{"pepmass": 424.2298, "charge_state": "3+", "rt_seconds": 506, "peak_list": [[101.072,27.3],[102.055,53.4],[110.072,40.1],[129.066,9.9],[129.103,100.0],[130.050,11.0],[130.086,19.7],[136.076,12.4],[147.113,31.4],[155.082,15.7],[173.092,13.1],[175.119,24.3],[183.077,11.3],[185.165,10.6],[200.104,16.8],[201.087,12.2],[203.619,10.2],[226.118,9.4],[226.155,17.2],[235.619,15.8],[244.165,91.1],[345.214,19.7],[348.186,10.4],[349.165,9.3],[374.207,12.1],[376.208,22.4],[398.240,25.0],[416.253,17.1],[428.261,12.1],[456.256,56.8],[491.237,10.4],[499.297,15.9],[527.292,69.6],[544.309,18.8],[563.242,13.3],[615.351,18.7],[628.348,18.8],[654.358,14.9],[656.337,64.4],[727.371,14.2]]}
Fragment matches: 147.113 y1 +K; 244.165 y2 +P; 345.214 y3 +T; 416.253 y4 +A; 544.309 y5 +Q; 615.351 y6 +A; 456.256 b4; 527.292 b5 +A; 656.337 b6 +E; 727.371 b7 +A; 129.103 y1-H2O; 130.086 y1-NH3; 226.155 y2-H2O; 398.240 y4-H2O; 428.261 a4; 499.297 a5; 155.082 int. AT-H2O; 173.092 int. AT; 183.077 int. AE-H2O; 200.104 int. AQ; 201.087 int. AE; 101.072 imm Q; 102.055 imm E
Likeliest peptide: VRAEAEAQATPK
Estimated probability: 0.99
Monoisotopic mass: 1269.6677 Da | Mass error: -0.1 ppm | Cleavages seen: 8 of 11 | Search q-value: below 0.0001 | Taxon: Myxococcus xanthus

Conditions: The sample was prepared from Myxococcus xanthus DK 1622. Sample conditions: strain: DK1622 derivative. Enzyme used for proteolysis: trypsin. Recorded on Q Exactive.